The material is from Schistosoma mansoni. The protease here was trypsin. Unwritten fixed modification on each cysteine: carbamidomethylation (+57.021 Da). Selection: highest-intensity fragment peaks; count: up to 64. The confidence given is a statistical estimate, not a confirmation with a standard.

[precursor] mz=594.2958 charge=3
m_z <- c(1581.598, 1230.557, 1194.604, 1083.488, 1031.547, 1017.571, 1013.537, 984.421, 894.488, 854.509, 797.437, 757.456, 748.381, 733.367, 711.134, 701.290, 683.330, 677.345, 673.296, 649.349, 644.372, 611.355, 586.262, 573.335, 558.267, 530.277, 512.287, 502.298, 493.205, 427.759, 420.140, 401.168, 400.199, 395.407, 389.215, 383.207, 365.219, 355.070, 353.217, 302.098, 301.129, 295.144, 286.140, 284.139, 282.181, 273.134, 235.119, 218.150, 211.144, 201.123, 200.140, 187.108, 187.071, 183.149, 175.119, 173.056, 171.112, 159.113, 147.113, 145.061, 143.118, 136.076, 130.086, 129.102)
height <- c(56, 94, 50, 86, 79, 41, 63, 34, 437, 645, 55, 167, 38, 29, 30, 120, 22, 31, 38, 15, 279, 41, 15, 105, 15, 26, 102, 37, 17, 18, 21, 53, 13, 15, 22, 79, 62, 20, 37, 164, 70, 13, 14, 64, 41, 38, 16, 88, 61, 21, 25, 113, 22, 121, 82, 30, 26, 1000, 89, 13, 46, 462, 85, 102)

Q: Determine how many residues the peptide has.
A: Length: 15 residues.

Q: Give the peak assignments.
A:
147.11,y1 +K
218.15,y2 +A
365.22,y3 +F
512.29,y4 +F
611.36,y5 +V
797.44,y6 +W
894.49,y7 +P
1031.55,y8 +H
1194.60,y9 +Y
187.11,b2 +SV
129.10,y1-H2O
130.09,y1-NH3
200.14,y2-H2O
201.12,y2-NH3
159.11,a2
145.06,DG-CO internal
173.06,DG internal
187.07,GE internal
235.12,HP internal
273.13,YH-CO internal
284.14,PW internal
286.14,GEV internal
295.14,FF internal
301.13,YH internal
302.10,DGE internal
383.21,PWV internal
400.20,VYH internal
401.17,VDGE internal
530.28,PWVF internal
677.35,PWVFF internal
748.38,PWVFFA internal
136.08,Imm-Y

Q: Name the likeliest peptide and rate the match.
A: SVDGEVYHPWVFFAK, very strong
Looks chimeric with: GLYPLAAIVDR (2+, m/z 594.34): b2 171.11, y1 175.12, y3 389.22, y4 502.30, y5 573.34, y6 644.37, y7 757.46, y8 854.51, y9 1017.57